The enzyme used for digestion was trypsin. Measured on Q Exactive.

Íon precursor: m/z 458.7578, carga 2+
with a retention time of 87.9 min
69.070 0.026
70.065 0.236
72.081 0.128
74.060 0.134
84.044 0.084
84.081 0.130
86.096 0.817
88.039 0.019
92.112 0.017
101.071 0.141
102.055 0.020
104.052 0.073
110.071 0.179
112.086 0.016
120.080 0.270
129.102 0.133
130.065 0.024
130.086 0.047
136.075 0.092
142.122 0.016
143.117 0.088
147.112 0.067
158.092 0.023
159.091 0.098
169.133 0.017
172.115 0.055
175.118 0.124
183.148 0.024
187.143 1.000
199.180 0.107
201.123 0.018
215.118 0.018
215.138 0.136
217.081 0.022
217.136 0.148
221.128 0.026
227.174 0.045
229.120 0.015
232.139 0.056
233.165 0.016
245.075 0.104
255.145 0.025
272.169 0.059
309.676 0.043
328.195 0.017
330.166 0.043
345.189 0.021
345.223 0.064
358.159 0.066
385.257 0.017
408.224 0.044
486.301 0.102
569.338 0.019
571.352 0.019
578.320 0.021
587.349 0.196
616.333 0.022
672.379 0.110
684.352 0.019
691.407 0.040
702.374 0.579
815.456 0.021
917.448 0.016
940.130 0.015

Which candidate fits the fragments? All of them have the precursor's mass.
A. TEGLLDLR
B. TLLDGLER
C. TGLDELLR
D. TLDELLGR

Best fit: D
The matched b and y ions number 2 for A, 4 for B, 2 for C and 8 for D.

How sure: near certain
Peak identities: 74.06 = a1, 84.04 = immonium E-H2O, 86.10 = immonium L/I, 88.04 = immonium D, 102.06 = immonium E, 112.09 = immonium R-NH3, 158.09 = y1-NH3, 175.12 = y1, 187.14 = a2, 199.18 = int. LL-CO, 215.14 = b2, 217.08 = int. DE-CO, 227.17 = int. LL, 232.14 = y2, 245.08 = int. DE, 328.20 = y3-NH3, 330.17 = b3, 345.22 = y3, 358.16 = int. LDE, 569.34 = y5-H2O, 587.35 = y5, 702.37 = y6, 815.46 = y7